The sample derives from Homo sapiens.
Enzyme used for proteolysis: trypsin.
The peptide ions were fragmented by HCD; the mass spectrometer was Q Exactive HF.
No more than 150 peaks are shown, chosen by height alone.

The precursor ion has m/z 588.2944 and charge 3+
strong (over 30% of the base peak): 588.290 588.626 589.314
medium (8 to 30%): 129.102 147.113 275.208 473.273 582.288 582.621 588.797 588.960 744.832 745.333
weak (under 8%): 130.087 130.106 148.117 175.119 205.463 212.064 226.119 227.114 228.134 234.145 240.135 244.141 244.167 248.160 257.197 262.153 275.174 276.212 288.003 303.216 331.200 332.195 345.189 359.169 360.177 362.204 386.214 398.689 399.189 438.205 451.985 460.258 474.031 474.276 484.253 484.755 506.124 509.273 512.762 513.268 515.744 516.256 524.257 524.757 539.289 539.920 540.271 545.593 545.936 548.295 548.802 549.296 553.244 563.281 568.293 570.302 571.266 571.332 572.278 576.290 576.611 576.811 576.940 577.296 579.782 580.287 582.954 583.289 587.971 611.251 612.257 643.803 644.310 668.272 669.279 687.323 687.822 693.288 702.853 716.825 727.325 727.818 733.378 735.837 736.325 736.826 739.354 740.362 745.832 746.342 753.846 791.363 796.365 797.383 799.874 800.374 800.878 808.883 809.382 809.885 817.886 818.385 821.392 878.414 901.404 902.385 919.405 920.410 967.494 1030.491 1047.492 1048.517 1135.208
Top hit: SRDH(cam)DKPHQQSDKK
Match probability: 80%
Lower-ranked matches: SRDHDK(cam)PHQQSDKK 5%; another sequence or form 15%
Species: Homo sapiens | Neutral mass: 1761.861 Da
Matched peaks, assuming the first: 129.102: y1-H2O | 130.087: y1-NH3 | 130.106: y1-H2O 13C | 147.113: y1 | 148.117: y1 13C | 227.114: b2-NH3 | 244.141: b2 | 257.197: y2-H2O | 275.208: y2 | 276.212: y2 13C | 359.169: b3 | 360.177: b3 13C | 398.689: b6²⁺ | 399.189: b6²⁺ 13C | 438.205: b7-H2O²⁺ | 484.253: y8²⁺ | 484.755: y8²⁺ 13C | 515.744: b8²⁺ | 539.289: y9-H2O²⁺ | 548.295: y9²⁺ | 553.244: b4 | 571.266: b9-NH3²⁺ | 579.782: b9²⁺ | 580.287: b9²⁺ 13C | 582.288: parent-H2O³⁺ | 582.621: parent-H2O³⁺ 13C | 582.954: parent-H2O³⁺ 13C2 | 583.289: parent-H2O³⁺ 13C3 | 588.290: parent³⁺ | 588.626: parent³⁺ 13C | 588.960: parent³⁺ 13C2 | 643.803: b10²⁺ | 644.310: b10²⁺ 13C | 668.272: b5 | 669.279: b5 13C | 687.323: b11²⁺ | 687.822: b11²⁺ 13C | 702.853: y11²⁺ | 733.378: y6 | 735.837: b12-H2O²⁺ | 736.325: b12-NH3²⁺ | 736.826: b12-NH3²⁺ 13C | 744.832: b12²⁺ | 745.333: b12²⁺ 13C | 745.832: b12²⁺ 13C2 | 796.365: b6 | 799.874: b13-H2O²⁺ | 800.374: b13-NH3²⁺ | 800.878: b13-NH3²⁺ 13C | 808.883: b13²⁺ | 809.382: b13²⁺ 13C | 809.885: b13²⁺ 13C2 | 967.494: y8 | 1030.491: b8